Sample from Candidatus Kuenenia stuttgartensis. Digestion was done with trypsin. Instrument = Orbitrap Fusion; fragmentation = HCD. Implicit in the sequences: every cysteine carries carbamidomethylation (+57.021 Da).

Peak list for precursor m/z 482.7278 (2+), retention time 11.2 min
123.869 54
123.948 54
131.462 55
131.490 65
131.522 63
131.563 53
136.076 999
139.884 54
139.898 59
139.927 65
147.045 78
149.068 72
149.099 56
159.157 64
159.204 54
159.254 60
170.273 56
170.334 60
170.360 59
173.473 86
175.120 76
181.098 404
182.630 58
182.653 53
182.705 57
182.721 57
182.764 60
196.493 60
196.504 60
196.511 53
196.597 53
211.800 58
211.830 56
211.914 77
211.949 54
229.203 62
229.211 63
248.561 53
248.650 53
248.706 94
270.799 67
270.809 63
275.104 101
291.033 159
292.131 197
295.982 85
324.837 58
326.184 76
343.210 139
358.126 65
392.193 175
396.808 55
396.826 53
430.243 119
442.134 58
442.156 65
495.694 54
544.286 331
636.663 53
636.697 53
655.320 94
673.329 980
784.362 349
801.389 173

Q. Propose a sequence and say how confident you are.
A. YQENSPAR, probability 99%

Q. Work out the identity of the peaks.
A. 136.076 imm Y, 673.329 y6, 784.362 y7-NH3, 544.286 y5, 292.131 b2, 392.193 y7-H2O++, 801.389 y7, 343.210 y3, 430.243 y4, 275.104 b2-NH3, 655.320 y6-H2O, 175.120 y1, 326.184 y3-NH3

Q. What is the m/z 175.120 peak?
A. mz=175.120; ion=y1; description=the last residue (R), charge 1+